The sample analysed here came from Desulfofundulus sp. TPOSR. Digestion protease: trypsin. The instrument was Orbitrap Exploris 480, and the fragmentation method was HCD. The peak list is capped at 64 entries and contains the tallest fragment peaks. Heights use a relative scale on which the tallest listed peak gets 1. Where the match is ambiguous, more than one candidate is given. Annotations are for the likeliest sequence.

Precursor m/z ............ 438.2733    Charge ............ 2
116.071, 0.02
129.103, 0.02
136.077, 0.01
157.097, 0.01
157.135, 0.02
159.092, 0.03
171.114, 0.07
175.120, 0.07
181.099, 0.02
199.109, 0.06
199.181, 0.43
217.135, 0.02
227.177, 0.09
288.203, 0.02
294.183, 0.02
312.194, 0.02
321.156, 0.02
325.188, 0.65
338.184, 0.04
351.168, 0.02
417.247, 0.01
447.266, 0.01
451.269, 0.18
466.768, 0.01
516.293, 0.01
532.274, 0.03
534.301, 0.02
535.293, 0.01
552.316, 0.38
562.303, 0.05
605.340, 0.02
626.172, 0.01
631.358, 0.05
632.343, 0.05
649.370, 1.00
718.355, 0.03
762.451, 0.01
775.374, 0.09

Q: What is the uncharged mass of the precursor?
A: Neutral mass = 2 × (m/z − 1.00728) = 874.532 Da.

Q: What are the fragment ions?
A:
* 175.120 = y1 +R
* 338.184 = y2 +Y
* 451.269 = y3 +L
* 552.316 = y4 +T
* 649.370 = y5 +P
* 325.188 = y5²⁺
* 762.451 = y6 +L
* 227.177 = b2 +LL
* 321.156 = y2-NH3
* 534.301 = y4-H2O
* 535.293 = y4-NH3
* 631.358 = y5-H2O
* 632.343 = y5-NH3
* 199.181 = a2
* 171.114 = int PT-CO
* 181.099 = int PT-H2O
* 199.109 = int PT
* 294.183 = int LPT-H2O
* 312.194 = int LPT
* 136.077 = imm Y

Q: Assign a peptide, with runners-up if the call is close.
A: LLPTLYR, probability 99%

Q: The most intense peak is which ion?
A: m/z 649.370 is identified as y5, representing the last 5 residues (PTLYR), charge 1+.

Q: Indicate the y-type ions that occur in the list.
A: y1, y2, y3, y4, y5 and y6.

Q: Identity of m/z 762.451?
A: m/z 762.451 corresponds to y6, i.e. the last 6 residues (LPTLYR), charge 1+.

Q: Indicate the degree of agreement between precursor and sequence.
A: The calculated value is m/z 438.2711, and the resulting error is +5.0 ppm.